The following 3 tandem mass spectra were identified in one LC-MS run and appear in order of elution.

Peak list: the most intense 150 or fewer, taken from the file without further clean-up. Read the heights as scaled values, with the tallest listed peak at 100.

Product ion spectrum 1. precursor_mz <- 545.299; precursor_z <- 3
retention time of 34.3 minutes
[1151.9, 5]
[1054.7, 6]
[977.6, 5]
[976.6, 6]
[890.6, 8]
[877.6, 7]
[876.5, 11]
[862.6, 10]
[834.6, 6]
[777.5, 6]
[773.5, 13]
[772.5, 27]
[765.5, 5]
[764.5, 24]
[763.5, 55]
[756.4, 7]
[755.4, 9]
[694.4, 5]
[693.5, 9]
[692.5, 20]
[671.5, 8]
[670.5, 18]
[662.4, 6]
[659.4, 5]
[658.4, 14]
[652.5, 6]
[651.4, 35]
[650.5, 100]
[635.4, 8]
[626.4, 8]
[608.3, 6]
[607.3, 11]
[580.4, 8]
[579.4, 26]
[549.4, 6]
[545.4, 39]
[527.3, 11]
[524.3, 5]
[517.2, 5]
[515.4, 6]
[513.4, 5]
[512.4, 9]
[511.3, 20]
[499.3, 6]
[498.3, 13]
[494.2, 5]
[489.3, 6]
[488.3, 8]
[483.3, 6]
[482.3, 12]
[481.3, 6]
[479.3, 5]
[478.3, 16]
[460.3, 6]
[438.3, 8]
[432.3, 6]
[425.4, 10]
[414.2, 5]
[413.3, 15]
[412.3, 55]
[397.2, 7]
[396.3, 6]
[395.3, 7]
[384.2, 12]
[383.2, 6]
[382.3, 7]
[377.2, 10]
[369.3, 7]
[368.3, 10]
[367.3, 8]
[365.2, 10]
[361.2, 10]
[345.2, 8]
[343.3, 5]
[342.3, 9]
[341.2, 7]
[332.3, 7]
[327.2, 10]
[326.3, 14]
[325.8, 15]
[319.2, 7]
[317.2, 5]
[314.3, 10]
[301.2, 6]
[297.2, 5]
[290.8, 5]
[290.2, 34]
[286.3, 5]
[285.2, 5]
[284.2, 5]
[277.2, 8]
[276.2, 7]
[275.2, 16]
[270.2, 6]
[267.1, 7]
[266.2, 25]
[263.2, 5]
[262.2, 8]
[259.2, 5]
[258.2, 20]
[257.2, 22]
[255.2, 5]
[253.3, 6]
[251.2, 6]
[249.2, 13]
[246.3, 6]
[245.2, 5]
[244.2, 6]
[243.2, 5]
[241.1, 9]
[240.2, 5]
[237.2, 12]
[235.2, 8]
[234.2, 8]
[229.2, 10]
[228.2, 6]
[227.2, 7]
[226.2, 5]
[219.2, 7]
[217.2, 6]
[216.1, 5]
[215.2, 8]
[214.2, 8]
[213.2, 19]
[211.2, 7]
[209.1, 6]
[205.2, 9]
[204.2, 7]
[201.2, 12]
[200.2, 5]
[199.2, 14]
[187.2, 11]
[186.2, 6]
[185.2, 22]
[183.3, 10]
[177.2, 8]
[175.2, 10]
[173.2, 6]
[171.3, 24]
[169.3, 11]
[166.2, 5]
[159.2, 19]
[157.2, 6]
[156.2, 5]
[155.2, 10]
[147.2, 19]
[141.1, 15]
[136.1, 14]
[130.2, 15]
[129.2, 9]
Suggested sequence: APIRPDIVNFVHQQ
Match probability: 99%
Matched intensity: 32%
Stretches of unproven order: A1-P2, I3-R4, P5-D6
Peaks accounted for: 650.5 -> b6; 412.3 -> y3; 763.5 -> b7; 651.4 -> b6 13C; 772.5 -> y6; 764.5 -> b7 13C; 257.2 -> y2-H2O; 511.3 -> y4; 147.2 -> y1; 275.2 -> y2; 130.2 -> y1-NH3; 413.3 -> y3 13C; 141.1 -> a2; 325.8 -> b6++; 658.4 -> y5; 773.5 -> y6 13C; 169.3 -> b2; 862.6 -> b8; 512.4 -> y4 13C; 755.4 -> y6-NH3; 438.3 -> b4; 395.3 -> y3-NH3; 382.3 -> b7++; 976.6 -> b9; 659.4 -> y5 13C

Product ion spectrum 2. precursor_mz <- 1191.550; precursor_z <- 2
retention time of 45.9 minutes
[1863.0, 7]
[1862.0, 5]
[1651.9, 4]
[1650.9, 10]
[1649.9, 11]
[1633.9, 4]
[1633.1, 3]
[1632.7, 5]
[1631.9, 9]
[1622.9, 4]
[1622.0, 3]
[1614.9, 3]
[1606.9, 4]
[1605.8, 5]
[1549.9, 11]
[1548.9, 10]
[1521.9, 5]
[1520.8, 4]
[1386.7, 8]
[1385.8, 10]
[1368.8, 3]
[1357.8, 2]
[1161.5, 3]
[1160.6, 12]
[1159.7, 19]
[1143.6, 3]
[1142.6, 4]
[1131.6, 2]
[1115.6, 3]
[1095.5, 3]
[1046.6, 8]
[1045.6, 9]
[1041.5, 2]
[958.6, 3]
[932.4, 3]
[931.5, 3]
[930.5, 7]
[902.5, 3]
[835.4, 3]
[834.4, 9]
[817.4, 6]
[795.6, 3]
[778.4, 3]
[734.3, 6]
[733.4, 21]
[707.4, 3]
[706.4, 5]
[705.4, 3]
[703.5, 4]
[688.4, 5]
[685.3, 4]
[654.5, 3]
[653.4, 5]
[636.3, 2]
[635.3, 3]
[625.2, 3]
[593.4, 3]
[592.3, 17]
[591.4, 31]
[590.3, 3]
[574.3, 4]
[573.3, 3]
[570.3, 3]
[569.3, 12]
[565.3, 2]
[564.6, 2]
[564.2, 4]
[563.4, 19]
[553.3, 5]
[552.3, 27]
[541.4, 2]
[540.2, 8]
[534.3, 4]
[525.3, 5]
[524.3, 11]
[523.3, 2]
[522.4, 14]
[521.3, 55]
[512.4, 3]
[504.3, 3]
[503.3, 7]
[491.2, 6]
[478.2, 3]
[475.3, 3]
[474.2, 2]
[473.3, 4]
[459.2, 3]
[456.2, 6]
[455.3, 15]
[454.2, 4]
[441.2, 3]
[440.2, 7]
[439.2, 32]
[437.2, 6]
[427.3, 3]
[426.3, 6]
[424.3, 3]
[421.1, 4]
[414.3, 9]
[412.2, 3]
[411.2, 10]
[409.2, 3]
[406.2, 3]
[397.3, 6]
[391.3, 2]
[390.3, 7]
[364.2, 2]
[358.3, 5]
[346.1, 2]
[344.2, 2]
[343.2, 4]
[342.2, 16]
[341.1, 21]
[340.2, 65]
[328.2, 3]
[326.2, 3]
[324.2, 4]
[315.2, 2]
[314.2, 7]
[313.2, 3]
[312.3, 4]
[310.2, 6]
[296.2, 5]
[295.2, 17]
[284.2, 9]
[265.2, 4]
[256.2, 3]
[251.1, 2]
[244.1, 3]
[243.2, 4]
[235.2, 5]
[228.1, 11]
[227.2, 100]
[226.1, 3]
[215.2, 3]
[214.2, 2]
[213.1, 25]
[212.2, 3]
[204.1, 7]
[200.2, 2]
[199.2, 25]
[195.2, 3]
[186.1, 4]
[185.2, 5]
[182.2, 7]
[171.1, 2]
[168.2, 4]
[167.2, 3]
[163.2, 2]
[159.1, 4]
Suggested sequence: GPWIHPEIDNPEYTPDPELY
Match probability: 99%
Matched intensity: 33%
Stretches of unproven order: G1-I4, P11-E12, P15-D16
Peaks accounted for: 521.3 -> y4; 591.4 -> b5; 733.4 -> y6; 1159.7 -> b10; 563.4 -> a5; 295.2 -> y2; 522.4 -> y4 13C; 1160.6 -> b10 13C; 1549.9 -> b13 13C; 1649.9 -> b14; 1548.9 -> b13; 1650.9 -> b14 13C; 1385.8 -> b12; 1045.6 -> b9; 1631.9 -> b14-H2O; 834.4 -> y7; 1386.7 -> b12 13C; 503.3 -> y4-H2O; 182.2 -> y1; 1863.0 -> b16 13C; 930.5 -> b8; 426.3 -> a4; 734.3 -> y6 13C; 817.4 -> b7; 1862.0 -> b16; 688.4 -> b6; 454.2 -> b4; 159.1 -> Imm-W; 1142.6 -> b10-NH3; 1143.6 -> b10-NH3 13C; 902.5 -> a8; 931.5 -> b8 13C; 424.3 -> y3; 1368.8 -> b12-NH3; 406.2 -> y3-H2O; 835.4 -> y7 13C; 504.3 -> y4-H2O 13C; 573.3 -> b5-H2O

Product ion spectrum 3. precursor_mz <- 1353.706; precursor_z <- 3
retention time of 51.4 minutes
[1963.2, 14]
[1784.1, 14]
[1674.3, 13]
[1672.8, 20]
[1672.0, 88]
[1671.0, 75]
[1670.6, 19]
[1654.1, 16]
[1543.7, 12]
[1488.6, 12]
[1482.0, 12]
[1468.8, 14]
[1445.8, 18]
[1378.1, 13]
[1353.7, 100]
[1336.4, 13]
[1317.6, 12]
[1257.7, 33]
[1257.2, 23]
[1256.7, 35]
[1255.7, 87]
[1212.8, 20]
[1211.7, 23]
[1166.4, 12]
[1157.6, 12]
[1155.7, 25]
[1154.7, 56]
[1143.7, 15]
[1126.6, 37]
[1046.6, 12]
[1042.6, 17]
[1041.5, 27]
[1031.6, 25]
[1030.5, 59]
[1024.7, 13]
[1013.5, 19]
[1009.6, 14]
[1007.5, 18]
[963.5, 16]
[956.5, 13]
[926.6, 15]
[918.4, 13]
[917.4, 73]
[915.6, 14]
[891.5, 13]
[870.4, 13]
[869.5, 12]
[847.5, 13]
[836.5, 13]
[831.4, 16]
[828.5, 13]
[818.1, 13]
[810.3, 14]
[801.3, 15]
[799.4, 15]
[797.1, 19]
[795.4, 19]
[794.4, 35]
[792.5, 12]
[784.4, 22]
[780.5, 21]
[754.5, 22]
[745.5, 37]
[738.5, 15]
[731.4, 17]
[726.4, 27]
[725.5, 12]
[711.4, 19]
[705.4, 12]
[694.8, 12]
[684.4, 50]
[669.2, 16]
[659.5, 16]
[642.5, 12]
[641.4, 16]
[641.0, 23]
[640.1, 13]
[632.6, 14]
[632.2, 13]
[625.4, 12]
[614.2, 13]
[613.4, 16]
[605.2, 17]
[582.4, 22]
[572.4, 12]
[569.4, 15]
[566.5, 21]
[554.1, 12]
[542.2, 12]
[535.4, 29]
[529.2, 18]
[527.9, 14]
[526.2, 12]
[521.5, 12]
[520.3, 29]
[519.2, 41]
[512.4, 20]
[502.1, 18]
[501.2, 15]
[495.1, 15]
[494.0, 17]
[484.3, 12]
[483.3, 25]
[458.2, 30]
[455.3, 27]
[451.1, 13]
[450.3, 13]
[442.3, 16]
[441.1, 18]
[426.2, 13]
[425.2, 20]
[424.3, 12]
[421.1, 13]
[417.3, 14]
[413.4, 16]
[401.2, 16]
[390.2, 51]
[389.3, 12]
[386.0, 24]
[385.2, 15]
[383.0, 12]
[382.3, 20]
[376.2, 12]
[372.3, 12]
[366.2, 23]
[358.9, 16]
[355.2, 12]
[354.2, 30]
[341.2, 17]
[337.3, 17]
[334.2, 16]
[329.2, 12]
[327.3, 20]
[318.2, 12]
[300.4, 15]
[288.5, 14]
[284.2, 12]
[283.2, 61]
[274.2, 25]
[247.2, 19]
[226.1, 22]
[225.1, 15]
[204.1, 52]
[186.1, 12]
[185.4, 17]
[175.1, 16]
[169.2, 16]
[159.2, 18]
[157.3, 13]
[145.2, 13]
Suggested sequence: LRDAIDSGNVITPQGVFLSLYQPQGMNILGDLIEGTGR isolated at M+1
Match probability: 98%
Matched intensity: 31%
Stretches of unproven order: L1-D3, A4-I5, S7-G8, N9-V10, P13-V16, F17-Q22, P23-Q24, G25-M26, G30-D31, G35-G37
Peaks accounted for: 1672.0 -> y16 13C; 1255.7 -> b12; 1671.0 -> y16; 917.4 -> y9; 1030.5 -> y10; 1154.7 -> b11; 390.2 -> y4; 684.4 -> b6; 519.2 -> y5; 745.5 -> y7; 1126.6 -> y11-NH3 or a11; 1256.7 -> b12 13C; 1257.7 -> y12; 1041.5 -> b10; 1155.7 -> b11 13C; 1031.6 -> y10 13C; 1211.7 -> y22++; 1013.5 -> y10-NH3 or a10; 1445.8 -> y14; 1042.6 -> b10 13C; 175.1 -> y1; 1143.7 -> y11; 569.4 -> b5; 385.2 -> b3; 918.4 -> y9 13C; 828.5 -> b8; 572.4 -> y11++

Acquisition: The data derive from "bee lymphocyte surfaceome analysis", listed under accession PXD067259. Sample source (organism): Apis mellifera. The study maps the cell surface proteome (surfaceome) of honey bee hemocytes to catalogue proteins that mediate immune cell interactions. Hemocytes were shaved with trypsin to release surface peptides, which were analysed by shotgun proteomics alongside transcriptomics. Hemolymph hemocytes pelleted, washed with EDTA-DPBS or EDTA-ABC, cell-surface shaving with trypsin 1 h at 37°C, supernatant further digested 16 h, Omix tip cleanup; nano LC (uPAC column) on Orbitrap Exploris 240, 60 min DDA shotgun. Recorded for this sample: material: hemocytes; extract: cell-surface tryptic shaving peptides. Protease for the digest: trypsin. Precursors were fragmented using HCD; instrument: Orbitrap Exploris 240. MS2 resolution: low (0.5 m/z tolerance).